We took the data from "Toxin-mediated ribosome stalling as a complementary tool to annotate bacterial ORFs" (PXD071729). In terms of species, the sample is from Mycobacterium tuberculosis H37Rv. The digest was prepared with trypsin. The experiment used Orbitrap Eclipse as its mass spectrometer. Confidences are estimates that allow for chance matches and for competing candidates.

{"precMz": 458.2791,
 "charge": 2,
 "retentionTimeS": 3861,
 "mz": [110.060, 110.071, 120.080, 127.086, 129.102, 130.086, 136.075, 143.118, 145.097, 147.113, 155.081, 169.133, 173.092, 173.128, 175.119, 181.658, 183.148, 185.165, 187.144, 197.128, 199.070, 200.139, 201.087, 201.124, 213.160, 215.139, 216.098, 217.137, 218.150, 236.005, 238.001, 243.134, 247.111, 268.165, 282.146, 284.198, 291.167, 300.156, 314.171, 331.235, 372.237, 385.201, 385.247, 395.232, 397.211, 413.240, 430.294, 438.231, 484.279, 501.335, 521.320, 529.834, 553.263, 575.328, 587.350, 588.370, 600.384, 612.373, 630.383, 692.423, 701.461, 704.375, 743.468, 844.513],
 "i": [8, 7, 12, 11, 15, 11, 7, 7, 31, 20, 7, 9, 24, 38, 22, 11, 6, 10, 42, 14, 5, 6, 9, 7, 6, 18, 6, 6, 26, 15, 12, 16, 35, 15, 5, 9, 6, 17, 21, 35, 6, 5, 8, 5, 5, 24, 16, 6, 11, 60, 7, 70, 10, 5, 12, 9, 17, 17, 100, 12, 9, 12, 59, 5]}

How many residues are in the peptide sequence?
Length: 9 residues.

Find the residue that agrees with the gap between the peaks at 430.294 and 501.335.
Spacing 71.041 -> alanine (A), residue mass 71.037.

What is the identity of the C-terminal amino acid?
It is lysine (K).

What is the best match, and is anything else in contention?
  ATIEAVLAK (prob. 0.99)

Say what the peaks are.
129.102 → y1-H2O
130.086 → y1-NH3
145.097 → a2
147.113 → y1
155.081 → b2-H2O
173.092 → b2
185.165 → VL-CO internal
187.144 → TI-CO internal
197.128 → TI-H2O internal
200.139 → y2-H2O
201.087 → EA internal
201.124 → y2-NH3
213.160 → VL internal
215.139 → TI internal
218.150 → y2
243.134 → IE internal
268.165 → b3-H2O
282.146 → EAV-H2O internal
284.198 → AVL internal
300.156 → EAV internal
314.171 → IEA internal
331.235 → y3
372.237 → y7++
397.211 → b4-H2O
413.240 → IEAV internal
430.294 → y4
501.335 → y5
612.373 → y6-H2O
630.383 → y6
743.468 → y7
844.513 → y8

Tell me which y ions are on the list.
y1, y2, y3, y4, y5, y6, y7 and y8.

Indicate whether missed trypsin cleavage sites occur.
It has none.

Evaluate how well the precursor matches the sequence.
0.0 ppm, based on a calculated m/z of 458.2791.